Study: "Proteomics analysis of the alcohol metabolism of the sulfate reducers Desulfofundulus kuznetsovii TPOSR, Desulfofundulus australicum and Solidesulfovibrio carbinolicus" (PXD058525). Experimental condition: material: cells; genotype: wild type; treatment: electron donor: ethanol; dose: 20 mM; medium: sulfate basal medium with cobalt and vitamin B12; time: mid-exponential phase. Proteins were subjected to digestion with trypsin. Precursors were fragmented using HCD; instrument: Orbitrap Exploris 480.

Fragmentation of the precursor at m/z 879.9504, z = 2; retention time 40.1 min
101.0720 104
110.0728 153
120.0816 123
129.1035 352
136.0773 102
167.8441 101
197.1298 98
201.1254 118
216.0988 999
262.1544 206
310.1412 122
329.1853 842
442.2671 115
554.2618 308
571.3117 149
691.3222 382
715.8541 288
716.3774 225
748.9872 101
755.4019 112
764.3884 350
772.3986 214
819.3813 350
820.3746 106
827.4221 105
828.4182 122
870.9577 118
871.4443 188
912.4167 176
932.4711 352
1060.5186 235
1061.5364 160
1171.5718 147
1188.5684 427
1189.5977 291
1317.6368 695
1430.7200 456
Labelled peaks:
101.0720  immonium Q
110.0728  immonium H
136.0773  immonium Y
216.0988  b2
262.1544  y2
329.1853  b3
442.2671  b4
554.2618  y4
571.3117  b5
691.3222  y5
715.8541  y11^2+
772.3986  y12^2+
819.3813  y6
827.4221  b7
870.9577  precursor-H2O^2+
871.4443  precursor-NH3^2+
932.4711  y7
1060.5186  y8
1171.5718  y9-NH3
1188.5684  y9
1317.6368  y10
1430.7200  y11
Ranked matches:
#1 SQIIEQQIQHYESR (very high, 99%)
Mods: none
Bond coverage: 10 of 13
Source protein: ATP synthase subunit alpha (atpA, A0A4P6HP40)
Protein positions: 9-22
Neutral mass: 1757.886 Da
Peptide ends: one end was not made by the enzyme
Residues the ladder does not order: S1-Q2, Y11-E12, S13-R14